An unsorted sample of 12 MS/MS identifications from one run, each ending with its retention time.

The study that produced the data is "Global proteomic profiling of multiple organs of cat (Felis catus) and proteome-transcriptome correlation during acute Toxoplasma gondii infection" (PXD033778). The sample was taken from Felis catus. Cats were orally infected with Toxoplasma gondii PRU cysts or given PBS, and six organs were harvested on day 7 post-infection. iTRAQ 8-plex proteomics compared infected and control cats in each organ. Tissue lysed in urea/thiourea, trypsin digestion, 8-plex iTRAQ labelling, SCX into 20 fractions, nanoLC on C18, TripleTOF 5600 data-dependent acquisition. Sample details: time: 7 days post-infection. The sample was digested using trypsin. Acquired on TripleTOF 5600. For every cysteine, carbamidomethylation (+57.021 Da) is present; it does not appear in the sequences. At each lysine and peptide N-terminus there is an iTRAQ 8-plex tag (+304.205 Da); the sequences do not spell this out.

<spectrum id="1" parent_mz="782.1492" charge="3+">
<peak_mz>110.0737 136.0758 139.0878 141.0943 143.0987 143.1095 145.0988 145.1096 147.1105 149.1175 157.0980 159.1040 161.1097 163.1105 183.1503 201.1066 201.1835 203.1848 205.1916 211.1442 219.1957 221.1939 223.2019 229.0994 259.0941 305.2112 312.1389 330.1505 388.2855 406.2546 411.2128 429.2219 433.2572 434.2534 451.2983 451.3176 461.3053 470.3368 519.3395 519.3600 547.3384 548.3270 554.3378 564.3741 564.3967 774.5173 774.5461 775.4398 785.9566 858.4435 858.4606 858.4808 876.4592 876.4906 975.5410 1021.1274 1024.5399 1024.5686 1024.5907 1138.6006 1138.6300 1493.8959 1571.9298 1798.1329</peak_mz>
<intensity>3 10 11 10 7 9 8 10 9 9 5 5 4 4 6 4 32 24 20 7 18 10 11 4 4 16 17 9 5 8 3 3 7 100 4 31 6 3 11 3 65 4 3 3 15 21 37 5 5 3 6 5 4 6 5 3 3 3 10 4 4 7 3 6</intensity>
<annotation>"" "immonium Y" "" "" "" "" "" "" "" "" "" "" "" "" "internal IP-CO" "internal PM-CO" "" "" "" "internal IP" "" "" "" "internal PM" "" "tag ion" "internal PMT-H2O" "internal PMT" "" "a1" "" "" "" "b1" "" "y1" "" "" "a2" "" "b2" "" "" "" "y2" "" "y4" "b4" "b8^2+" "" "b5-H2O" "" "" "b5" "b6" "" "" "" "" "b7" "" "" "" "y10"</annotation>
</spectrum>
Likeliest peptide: EIPMTVYKPIIK
Assignment confidence: 99%
Other possibilities: n/a
RT (min): 29.8

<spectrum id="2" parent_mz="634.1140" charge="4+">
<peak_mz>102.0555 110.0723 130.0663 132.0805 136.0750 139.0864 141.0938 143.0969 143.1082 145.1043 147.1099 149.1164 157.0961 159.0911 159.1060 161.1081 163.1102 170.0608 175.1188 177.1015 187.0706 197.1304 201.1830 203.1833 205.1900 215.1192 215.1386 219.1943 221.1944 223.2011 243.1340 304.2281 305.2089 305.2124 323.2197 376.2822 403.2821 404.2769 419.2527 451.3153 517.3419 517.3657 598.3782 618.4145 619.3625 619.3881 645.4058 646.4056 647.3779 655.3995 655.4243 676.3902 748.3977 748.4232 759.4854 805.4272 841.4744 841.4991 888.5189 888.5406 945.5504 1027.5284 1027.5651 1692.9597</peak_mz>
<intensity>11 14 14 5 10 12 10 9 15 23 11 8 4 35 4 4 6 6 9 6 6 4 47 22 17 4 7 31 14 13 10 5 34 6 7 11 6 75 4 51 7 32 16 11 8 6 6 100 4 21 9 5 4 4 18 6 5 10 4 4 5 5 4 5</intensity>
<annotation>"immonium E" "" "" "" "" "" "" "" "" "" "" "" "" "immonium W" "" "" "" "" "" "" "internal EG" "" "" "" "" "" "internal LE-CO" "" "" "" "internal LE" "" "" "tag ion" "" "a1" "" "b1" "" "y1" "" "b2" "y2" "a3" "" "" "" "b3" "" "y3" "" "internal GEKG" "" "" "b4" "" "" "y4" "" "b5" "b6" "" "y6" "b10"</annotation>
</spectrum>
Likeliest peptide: VLELEGEKGEWGFK
Assignment confidence: 99%
Other possibilities: n/a
RT (min): 33.8

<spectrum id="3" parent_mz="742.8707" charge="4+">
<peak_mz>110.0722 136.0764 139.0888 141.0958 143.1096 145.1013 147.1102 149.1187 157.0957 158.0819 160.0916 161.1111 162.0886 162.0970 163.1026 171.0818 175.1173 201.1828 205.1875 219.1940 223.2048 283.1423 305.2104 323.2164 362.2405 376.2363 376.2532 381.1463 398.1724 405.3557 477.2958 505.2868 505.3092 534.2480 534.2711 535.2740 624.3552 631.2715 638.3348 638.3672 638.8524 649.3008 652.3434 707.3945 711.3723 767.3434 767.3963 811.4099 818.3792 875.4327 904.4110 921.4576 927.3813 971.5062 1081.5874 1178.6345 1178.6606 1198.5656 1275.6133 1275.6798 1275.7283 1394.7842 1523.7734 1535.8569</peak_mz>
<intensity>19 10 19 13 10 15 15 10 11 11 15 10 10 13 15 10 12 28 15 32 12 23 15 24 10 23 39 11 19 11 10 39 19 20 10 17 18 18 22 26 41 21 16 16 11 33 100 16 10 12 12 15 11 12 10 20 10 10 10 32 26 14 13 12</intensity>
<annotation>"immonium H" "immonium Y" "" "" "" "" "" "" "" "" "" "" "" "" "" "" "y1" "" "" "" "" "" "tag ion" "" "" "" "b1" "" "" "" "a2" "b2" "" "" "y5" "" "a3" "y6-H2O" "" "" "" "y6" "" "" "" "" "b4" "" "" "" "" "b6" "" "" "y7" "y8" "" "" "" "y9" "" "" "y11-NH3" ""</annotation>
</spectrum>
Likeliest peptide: AEFDPGQDTYQHPPKDSSGQR
Assignment confidence: 99%
Other possibilities: n/a
RT (min): 19.3

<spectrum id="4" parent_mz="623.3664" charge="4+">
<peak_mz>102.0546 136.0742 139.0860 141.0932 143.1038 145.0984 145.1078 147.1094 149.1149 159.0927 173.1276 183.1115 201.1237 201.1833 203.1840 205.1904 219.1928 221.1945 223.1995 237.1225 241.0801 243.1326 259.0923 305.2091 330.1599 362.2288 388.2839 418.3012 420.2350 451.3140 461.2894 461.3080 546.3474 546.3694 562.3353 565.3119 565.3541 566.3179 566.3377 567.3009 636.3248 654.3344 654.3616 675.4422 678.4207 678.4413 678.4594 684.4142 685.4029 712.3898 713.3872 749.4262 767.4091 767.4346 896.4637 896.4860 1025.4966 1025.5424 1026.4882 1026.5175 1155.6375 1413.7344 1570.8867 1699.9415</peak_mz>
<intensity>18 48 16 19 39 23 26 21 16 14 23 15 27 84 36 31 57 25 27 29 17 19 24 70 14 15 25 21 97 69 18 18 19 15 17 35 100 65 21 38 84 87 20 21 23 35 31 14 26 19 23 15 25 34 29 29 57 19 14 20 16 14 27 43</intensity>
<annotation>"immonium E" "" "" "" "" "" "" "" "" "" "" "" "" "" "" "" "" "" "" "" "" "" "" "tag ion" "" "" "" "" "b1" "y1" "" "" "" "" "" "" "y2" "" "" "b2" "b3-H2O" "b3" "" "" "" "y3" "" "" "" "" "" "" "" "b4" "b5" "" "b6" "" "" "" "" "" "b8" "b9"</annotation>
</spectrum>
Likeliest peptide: DFSLEELKELLNK
Assignment confidence: 99%
Other possibilities: n/a
RT (min): 40.4

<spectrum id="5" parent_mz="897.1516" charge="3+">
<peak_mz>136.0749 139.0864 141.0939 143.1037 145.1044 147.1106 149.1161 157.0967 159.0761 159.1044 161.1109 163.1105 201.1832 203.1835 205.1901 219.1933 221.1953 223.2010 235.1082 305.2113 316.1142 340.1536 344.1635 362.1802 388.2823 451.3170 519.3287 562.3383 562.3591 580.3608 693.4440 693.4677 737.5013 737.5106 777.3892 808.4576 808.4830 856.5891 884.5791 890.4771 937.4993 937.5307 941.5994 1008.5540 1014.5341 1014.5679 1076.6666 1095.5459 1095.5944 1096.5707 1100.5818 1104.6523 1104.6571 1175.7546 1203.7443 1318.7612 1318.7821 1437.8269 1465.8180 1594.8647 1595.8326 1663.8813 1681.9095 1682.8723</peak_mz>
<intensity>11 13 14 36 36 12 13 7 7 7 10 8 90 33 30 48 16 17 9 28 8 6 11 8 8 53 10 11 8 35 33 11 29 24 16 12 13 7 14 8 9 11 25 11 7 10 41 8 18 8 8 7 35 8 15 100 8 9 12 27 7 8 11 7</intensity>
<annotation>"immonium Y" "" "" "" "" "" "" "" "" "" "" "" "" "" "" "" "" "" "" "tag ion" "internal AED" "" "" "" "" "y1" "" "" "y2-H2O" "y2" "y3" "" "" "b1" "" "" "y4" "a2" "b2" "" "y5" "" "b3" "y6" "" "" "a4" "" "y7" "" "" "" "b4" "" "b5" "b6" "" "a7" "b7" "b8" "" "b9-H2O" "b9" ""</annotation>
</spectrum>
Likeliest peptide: KFGYVDFESAEDLEK
Assignment confidence: 99%
Other possibilities: n/a
RT (min): 31.0

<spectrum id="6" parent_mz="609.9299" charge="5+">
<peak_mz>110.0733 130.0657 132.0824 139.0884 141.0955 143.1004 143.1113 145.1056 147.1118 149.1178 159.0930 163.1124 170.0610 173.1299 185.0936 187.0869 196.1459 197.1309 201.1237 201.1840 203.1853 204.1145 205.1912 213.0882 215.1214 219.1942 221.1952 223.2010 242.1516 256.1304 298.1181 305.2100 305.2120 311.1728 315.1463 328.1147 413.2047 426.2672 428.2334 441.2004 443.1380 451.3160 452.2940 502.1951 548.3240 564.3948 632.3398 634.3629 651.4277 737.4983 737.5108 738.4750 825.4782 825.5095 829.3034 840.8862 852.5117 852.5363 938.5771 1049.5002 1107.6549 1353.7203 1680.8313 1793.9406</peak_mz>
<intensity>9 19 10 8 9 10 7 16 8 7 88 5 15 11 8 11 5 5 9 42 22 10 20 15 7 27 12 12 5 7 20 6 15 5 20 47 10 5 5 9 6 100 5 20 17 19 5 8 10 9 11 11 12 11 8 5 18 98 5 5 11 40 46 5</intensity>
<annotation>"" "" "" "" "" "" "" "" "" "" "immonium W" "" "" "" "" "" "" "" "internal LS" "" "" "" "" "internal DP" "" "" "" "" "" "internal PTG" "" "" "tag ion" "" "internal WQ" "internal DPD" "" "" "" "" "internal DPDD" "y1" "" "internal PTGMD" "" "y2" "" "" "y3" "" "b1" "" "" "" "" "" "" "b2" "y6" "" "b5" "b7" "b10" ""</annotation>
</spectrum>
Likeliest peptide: KDPTGMDPDDIWQLSSSLK
Assignment confidence: 99%
Other possibilities: n/a
RT (min): 35.9

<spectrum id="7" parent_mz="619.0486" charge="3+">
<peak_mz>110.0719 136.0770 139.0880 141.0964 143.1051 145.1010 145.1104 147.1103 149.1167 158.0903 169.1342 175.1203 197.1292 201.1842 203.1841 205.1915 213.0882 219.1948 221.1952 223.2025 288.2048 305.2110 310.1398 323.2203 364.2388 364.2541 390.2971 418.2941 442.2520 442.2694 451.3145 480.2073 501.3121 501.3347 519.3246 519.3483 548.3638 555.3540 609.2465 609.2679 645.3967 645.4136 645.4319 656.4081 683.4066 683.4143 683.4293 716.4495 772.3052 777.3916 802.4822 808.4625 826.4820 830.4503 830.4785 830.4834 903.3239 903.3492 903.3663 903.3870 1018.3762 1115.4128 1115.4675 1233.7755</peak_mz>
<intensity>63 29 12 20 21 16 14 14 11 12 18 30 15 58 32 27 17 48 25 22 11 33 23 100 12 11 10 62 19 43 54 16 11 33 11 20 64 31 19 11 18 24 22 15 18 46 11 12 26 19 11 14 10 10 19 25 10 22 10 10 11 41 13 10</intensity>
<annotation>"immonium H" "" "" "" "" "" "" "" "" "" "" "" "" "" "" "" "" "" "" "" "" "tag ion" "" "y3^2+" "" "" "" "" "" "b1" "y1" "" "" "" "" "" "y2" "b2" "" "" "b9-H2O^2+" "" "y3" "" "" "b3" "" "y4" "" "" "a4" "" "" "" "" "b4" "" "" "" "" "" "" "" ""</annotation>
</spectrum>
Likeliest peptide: HLQFIPVAPPK
Assignment confidence: 99%
Other possibilities: n/a
RT (min): 27.5

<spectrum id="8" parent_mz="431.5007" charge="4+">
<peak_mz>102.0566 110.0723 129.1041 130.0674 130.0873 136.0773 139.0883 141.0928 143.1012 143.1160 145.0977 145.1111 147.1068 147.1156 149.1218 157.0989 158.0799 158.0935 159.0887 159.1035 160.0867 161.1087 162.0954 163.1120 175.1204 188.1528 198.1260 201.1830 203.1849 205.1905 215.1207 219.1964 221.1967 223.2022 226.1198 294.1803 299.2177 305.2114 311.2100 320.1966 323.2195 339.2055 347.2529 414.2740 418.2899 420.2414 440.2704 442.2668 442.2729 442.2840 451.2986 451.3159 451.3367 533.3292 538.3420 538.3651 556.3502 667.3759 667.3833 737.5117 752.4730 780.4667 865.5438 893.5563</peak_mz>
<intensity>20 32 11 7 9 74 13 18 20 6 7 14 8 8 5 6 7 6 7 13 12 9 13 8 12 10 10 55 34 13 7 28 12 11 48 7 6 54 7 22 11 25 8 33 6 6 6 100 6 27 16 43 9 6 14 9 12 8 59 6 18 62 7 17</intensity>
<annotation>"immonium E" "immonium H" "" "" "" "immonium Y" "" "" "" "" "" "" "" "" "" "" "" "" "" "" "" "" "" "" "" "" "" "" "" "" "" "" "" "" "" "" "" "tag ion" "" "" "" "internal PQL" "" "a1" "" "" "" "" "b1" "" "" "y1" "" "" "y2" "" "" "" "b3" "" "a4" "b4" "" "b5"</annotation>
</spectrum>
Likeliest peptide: HPQLLYESK
Assignment confidence: 90%
Other possibilities: n/a
RT (min): 21.1

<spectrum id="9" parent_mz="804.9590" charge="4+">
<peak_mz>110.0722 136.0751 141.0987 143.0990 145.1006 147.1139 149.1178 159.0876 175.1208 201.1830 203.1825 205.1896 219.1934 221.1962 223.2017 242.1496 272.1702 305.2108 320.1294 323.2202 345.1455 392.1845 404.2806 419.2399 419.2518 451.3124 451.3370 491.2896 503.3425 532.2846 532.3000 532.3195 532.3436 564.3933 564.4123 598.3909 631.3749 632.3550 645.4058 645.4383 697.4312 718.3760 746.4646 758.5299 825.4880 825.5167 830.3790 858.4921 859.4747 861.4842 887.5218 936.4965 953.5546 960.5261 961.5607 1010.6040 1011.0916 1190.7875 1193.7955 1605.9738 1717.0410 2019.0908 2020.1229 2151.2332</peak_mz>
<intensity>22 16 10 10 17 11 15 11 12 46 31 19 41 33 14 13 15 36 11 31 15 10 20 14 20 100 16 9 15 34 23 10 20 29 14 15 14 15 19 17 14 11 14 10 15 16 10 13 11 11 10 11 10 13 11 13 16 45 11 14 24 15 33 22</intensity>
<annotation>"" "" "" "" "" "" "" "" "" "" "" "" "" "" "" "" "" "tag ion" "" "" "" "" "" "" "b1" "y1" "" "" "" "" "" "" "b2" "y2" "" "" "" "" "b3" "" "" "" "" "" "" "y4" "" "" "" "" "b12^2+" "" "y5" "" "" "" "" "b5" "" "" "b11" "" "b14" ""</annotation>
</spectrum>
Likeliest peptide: NLILKPGGSLDGMDMLQNFLK
Assignment confidence: 99%
Other possibilities: n/a
RT (min): 41.5

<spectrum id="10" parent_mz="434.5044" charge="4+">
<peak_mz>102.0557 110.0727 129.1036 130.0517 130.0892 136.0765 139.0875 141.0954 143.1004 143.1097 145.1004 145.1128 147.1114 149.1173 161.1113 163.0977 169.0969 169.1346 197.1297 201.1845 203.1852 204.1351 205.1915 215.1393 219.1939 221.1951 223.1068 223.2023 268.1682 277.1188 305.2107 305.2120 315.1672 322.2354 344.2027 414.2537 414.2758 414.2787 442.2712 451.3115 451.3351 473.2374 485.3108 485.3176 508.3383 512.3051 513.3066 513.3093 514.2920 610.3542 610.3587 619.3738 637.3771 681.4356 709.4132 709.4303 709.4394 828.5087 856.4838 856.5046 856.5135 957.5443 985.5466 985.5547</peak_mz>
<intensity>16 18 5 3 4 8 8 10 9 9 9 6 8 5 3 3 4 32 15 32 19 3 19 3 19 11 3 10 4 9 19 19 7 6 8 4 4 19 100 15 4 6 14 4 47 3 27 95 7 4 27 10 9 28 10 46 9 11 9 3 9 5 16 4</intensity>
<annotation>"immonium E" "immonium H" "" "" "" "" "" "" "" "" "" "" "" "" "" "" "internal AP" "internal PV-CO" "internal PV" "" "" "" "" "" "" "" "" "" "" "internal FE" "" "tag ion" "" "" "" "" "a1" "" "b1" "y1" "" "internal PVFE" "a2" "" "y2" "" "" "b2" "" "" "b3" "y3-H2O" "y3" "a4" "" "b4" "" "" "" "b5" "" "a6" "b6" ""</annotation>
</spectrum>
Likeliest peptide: HAPVFELEGK
Assignment confidence: 99%
Other possibilities: n/a
RT (min): 24.2

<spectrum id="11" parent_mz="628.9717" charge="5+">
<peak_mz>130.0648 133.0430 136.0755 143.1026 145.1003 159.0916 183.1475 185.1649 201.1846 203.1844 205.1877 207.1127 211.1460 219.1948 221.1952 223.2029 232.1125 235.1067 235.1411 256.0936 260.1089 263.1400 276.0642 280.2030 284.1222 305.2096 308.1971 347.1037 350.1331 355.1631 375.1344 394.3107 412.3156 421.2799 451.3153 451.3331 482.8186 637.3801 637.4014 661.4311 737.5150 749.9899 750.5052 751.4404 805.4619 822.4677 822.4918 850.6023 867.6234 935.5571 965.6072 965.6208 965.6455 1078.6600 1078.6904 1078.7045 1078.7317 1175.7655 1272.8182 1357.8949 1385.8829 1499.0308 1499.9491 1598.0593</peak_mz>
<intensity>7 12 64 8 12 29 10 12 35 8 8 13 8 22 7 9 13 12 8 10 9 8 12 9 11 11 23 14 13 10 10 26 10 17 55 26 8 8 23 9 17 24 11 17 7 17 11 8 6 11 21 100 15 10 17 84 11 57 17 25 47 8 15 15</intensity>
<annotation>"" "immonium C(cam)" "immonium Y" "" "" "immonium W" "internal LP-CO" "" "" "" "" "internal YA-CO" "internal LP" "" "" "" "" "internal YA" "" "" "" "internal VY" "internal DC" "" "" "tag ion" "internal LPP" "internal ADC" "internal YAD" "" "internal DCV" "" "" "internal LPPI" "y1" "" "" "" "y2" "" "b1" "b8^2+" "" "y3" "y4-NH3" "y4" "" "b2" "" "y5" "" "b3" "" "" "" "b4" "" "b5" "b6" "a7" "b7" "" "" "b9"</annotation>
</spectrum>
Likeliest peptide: KLDLPPILVYADCVLANWK
Assignment confidence: 99%
Other possibilities: n/a
RT (min): 47.4

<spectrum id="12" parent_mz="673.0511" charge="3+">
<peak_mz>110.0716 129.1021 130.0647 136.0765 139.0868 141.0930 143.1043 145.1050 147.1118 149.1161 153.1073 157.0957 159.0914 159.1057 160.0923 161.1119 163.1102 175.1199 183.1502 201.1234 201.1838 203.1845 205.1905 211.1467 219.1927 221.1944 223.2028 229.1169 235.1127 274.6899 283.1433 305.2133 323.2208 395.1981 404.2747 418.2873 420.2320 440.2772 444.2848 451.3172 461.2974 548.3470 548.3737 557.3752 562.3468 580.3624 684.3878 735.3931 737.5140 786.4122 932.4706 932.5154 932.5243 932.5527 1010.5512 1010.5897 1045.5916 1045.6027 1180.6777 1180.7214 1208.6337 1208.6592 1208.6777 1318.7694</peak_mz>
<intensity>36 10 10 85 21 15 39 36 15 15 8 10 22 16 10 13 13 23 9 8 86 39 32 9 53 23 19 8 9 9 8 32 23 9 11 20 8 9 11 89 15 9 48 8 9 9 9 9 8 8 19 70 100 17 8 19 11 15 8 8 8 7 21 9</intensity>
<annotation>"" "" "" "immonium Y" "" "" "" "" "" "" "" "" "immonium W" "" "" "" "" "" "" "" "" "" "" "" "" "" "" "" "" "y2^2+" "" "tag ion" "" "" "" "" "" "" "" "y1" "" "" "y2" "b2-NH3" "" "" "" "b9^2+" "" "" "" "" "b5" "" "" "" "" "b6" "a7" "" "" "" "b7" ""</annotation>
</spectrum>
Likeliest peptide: RLWGDIYFNPK
Assignment confidence: 95%
Other possibilities: n/a
RT (min): 31.6